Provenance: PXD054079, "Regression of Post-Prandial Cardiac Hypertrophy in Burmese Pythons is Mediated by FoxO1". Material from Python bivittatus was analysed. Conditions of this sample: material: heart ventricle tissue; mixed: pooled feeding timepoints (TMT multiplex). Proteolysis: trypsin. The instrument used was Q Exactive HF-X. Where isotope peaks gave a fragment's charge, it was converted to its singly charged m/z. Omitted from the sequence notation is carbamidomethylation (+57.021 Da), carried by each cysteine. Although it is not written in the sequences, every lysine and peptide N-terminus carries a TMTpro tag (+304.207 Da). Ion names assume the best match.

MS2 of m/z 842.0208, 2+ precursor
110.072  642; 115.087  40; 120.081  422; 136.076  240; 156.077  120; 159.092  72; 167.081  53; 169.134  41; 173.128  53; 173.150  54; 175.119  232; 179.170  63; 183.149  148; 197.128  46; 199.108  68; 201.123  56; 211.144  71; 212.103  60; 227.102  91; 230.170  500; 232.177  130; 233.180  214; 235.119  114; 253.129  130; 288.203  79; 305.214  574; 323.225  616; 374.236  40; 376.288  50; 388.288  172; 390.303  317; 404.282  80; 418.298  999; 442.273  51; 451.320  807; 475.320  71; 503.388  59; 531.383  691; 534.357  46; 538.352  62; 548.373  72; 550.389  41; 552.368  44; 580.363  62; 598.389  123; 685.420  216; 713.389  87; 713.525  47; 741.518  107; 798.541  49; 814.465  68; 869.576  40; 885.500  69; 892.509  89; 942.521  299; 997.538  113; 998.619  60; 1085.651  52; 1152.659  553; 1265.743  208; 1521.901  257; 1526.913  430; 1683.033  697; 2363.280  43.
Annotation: y1+ (451.320); y2+ (598.389); y3+ (685.420); y4+ (814.465); y5+ (885.500); y6+ (942.521); y8+ (1152.659); y9+ (1265.743); b1+ (418.298); b2+ (531.383); b4+ (741.518); b5+ (798.541); b6+ (869.576); b7+ (998.619); b8+ (1085.651); a1+ (390.303); a2+ (503.388); a4+ (713.525); parent+ (1683.033); int. LP-CO (183.149); int. LP (211.144); Imm-F (120.081); whole tag (305.214)
Proposed peptides:
1) ILPIGAESFK | secure
Chemical formula: C67[13C]14H133N13[15N]4O20
Explained intensity: 55%
Backbone bonds with an ion: 8 of 9
Species: Python bivittatus
Termini: one end was not made by the enzyme